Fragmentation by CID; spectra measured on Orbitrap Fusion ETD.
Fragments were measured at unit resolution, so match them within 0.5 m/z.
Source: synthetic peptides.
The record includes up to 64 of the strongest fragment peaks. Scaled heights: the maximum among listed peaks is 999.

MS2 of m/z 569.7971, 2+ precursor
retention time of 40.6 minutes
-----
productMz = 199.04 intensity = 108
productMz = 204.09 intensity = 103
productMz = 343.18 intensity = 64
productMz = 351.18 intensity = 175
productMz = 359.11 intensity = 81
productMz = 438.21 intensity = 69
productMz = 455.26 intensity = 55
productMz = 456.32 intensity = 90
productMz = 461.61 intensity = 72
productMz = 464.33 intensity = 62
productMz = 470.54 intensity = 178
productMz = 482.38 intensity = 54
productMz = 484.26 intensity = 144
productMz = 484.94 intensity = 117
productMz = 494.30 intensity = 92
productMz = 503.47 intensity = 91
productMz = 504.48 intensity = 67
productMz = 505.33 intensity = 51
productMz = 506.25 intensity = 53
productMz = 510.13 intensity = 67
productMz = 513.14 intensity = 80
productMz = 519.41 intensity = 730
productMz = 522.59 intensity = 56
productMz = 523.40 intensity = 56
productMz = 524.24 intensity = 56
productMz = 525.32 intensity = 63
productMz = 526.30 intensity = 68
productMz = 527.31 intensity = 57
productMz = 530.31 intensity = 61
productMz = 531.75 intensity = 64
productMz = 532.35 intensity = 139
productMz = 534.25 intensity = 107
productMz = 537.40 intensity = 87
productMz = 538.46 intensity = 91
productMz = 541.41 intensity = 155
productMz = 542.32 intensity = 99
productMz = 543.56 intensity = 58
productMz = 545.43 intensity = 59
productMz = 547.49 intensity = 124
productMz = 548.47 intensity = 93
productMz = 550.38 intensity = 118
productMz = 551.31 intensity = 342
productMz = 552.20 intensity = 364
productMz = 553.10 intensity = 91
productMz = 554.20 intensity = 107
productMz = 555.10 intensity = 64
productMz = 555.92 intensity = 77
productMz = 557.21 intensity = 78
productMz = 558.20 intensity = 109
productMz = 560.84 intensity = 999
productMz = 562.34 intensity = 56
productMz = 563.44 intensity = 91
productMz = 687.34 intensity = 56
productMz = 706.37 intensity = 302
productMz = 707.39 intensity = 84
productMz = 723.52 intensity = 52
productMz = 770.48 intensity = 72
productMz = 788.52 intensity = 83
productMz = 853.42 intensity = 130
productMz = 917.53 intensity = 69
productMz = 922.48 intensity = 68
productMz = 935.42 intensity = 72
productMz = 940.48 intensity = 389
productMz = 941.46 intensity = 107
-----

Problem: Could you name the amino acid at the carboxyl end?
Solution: Lysine, symbol K.

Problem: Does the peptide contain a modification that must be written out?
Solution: No.

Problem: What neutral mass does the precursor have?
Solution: Neutral mass: 1137.580 Da; formula: (m/z − 1.00728) × 2.

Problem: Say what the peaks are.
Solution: 560.84: precursor-H2O++, 519.41: y9++, 940.48: y8, 706.37: y6, 351.18: y3, 853.42: y7, 199.04: b2, 941.46: y8 13C, 204.09: y2, 707.39: y6 13C, 770.48: b7-H2O, 935.42: b8, 917.53: b8-H2O, 922.48: y8-H2O, 464.33: y4

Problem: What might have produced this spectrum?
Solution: TPSFNQLFGK, probability 99%

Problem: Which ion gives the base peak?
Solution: The ion precursor-H2O++ accounts for m/z 560.84: the whole peptide after loss of water.